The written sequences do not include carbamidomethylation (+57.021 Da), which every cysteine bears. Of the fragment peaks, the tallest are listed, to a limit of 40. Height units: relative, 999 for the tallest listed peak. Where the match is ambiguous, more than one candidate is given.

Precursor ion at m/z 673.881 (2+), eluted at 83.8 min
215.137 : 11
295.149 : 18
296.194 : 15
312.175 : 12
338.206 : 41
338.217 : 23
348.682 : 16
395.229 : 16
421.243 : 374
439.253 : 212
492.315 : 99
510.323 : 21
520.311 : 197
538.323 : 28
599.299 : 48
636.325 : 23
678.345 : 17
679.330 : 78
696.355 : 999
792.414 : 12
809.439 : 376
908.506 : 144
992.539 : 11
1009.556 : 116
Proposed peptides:
  [Gln->pyro-Glu]-QLLTVIPTWHR, probability 99%
PTMs: cyclisation to pyroglutamate on the N-terminus; Calculated mass: 1345.7507 Da; Intensity explained: 93%; Bonds covered: 6 of 10; Observed mass: 1345.747 Da
Annotation: 215.137 is internal LT; 295.149 is y2-17; 312.175 is y2; 338.206 is b3; 348.682 is y5^2; 421.243 is b4-18; 439.253 is b4; 520.311 is b5-18; 538.323 is b5; 599.299 is y4; 678.345 is y5-18; 679.330 is y5-17; 696.355 is y5; 792.414 is y6-17; 809.439 is y6; 908.506 is y7; 1009.556 is y8

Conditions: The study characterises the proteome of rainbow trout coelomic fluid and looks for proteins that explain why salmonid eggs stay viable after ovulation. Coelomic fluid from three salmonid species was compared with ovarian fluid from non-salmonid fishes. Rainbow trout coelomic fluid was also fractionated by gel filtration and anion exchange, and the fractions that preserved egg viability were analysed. Protease for the digest: trypsin. Tandem mass spectra were obtained on timsTOF Pro.